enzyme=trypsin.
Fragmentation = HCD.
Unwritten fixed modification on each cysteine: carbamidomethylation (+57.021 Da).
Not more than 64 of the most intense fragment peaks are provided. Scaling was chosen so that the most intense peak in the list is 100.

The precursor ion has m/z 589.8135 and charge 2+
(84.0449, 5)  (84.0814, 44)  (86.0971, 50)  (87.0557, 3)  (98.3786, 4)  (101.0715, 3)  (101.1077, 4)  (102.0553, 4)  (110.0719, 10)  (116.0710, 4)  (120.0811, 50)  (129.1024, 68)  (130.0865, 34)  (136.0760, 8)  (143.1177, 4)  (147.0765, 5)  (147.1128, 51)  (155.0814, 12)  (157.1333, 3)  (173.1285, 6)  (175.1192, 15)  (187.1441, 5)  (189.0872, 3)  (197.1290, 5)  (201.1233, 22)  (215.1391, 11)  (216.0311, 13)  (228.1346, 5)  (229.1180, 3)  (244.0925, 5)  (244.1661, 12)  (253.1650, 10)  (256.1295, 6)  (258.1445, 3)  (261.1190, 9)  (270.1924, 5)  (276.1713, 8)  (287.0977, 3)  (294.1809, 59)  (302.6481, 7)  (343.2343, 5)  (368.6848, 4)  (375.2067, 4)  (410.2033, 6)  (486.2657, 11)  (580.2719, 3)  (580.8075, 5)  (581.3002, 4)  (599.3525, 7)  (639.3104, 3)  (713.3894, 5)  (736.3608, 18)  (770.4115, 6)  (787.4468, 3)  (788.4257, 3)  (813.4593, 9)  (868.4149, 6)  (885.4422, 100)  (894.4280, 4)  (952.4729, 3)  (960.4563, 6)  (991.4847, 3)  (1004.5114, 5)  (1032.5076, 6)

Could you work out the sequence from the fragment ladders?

Converting the precursor at m/z 589.8135 (2+) to neutral mass gives 1177.612 Da.

We read the y series from the C-terminus, starting from water plus a proton (19.018):
y1 147.1128: +128.0950 = K
y2 294.1809: +147.0681 = F
y(n) 580.2719: +286.0910 = a gap of unknown composition
From the end of the y ladder to the whole peptide (MH+): 598.35 = a gap of unknown composition

b series read N-terminus first; origin at a proton (1.007):
b2 270.1924: +269.1851 = possibly L/I + R (order not shown)
b4 486.2657: +216.0733 = possibly D + T, or E + S (order not shown)
b5 599.3525: +113.0868 = L/I
b6 713.3894: +114.0369 = N
b7 770.4115: +57.0221 = G
b8 885.4422: +115.0307 = D
b9 1032.5076: +147.0654 = F
Step from the last b ion to MH+ less water: 128.10 = K

Together the steps give <gap 269.1851><gap 216.0733>LNGDFK, with each open stretch written as its mass. L = Leu or Ile.

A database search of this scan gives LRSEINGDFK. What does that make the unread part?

The gap of 269.1851 is LR, calculated 269.185.
The gap of 216.0733 is SE, calculated 216.075.
The whole peptide comes to 1177.609 Da, against 1177.612 measured.

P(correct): 0.99
Interpreted peaks: 84.04 E-H2O immonium, 84.08 K-NH3 immonium, 86.10 L/I immonium, 87.06 N immonium, 101.11 K immonium, 102.06 E immonium, 120.08 F immonium, 129.10 y1-H2O+, 130.09 y1-NH3+, 147.11 y1+, 228.13 int IN, 253.17 b2-NH3+, 270.19 b2+, 276.17 y2-H2O+, 287.10 int NGD, 294.18 y2+, 486.27 b4+, 580.27 y5+, 580.81 precursor-H2O++, 581.30 precursor-NH3++, 599.35 b5+, 713.39 b6+, 770.41 b7+, 868.41 b8-NH3+, 885.44 b8+, 1004.51 a9+, 1032.51 b9+